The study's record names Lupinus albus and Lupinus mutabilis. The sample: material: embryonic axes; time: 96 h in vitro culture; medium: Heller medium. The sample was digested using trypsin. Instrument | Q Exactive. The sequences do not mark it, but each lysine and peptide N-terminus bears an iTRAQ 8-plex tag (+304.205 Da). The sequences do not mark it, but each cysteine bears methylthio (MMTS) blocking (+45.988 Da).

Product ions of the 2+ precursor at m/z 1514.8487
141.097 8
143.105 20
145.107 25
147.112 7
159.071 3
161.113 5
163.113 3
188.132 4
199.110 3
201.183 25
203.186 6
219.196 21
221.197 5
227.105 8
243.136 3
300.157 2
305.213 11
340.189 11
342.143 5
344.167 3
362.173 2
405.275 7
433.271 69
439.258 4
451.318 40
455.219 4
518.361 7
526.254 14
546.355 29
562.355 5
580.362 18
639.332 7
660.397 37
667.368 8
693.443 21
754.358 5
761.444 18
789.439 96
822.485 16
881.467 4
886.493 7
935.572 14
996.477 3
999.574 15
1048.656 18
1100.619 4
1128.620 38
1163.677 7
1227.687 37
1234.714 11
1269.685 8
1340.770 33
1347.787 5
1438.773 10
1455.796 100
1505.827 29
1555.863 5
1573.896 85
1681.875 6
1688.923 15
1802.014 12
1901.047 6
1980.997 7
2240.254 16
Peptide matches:
1. QLNEPLEVIDPEIADIIELEK - 0.99
PTMs: only the fixed ones | Chemical formula: C122[13C]14H226N30[15N]2O44 | Calculated monoisotopic mass: 3027.6841 Da | Matched intensity: 80% | Cleavages seen: 19 of 20 | Protein: Serine hydroxymethyltransferase (LLUT_LOCUS18890, A0AAV1X8B7) | Observed mass: 3027.683 Da | Order taken from the database: P11-E12
What each peak is:
m/z 451.318: y1
m/z 580.362: y2
m/z 693.443: y3
m/z 822.485: y4
m/z 935.572: y5
m/z 1048.656: y6
m/z 1163.677: y7
m/z 1234.714: y8
m/z 1347.787: y9
m/z 1573.896: y11
m/z 1688.923: y12
m/z 1802.014: y13
m/z 2240.254: y17
m/z 433.271: b1
m/z 546.355: b2
m/z 660.397: b3
m/z 789.439: b4
m/z 886.493: b5
m/z 999.574: b6
m/z 1128.620: b7
m/z 1227.687: b8
m/z 1340.770: b9
m/z 1455.796: b10
m/z 1681.875: b12
m/z 562.355: y2-18
m/z 1438.773: b10-17
m/z 405.275: a1
m/z 518.361: a2
m/z 761.444: a4
m/z 1100.619: a7
m/z 1505.827: precursor-18(2+)
m/z 300.157: int(IAD)
m/z 340.189: int(EPL)
m/z 639.332: int(PEIADI)
m/z 667.368: int(PLEVID)
m/z 305.213: cleaved tag